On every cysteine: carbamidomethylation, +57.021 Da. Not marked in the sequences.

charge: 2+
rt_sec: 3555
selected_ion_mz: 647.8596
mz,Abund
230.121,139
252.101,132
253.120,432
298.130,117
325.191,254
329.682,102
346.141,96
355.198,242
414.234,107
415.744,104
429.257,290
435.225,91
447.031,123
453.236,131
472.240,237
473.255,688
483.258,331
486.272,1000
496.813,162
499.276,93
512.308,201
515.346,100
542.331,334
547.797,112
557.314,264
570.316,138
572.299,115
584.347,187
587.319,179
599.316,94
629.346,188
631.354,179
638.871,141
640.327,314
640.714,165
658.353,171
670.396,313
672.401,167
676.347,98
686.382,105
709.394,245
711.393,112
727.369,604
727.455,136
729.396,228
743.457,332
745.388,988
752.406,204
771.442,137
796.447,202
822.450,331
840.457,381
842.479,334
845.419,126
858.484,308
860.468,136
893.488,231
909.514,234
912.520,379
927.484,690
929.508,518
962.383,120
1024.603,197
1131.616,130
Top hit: ALPFIQTASISF - 0.99
PTMs: none; Elemental formula: C62H95N13O17; Theoretical neutral mass: 1293.6969 Da; Precursor mass error: +6.0 ppm; Matched intensity: 18%; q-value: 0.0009; Species: Flavobacterium johnsoniae; Precursor neutral mass: 1293.705 Da; Specificity: one end was not made by the enzyme; Residues the ladder does not order: A1-F4, S11-F12
Fragment annotation:
| m/z | ion |
|---|---|
| 253.120 | y2 |
| 429.257 | b4 |
| 435.225 | y4-H2O |
| 453.236 | y4 |
| 542.331 | b5 |
| 670.396 | b6 |
| 771.442 | b7 |
| 842.479 | b8 |
| 929.508 | b9 |
| 1024.603 | b10-H2O |

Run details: Material from Flavobacterium johnsoniae was analysed. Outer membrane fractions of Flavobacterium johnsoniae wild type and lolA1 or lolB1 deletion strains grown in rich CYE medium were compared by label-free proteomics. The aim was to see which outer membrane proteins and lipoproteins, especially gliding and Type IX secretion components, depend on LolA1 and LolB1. The protein sample was treated with trypsin for digestion. The spectra were recorded on timsTOF Pro.